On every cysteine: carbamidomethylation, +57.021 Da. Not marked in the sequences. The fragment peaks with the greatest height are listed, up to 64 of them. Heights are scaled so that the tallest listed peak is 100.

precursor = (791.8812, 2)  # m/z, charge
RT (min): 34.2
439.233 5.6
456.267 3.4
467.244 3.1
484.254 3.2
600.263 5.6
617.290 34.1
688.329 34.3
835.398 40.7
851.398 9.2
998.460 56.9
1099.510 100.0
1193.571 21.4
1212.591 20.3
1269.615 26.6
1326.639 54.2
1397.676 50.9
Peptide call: unassigned
Observed mass: 1581.748 Da

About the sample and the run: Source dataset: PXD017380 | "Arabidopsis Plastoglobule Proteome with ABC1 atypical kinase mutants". Origin (species): Arabidopsis thaliana. Conditions of this sample: strain: Col-0; time: 2.5 weeks growth; medium: soil, 16 hour photoperiod. The peptides result from digestion with trypsin. Spectra were acquired on Q Exactive.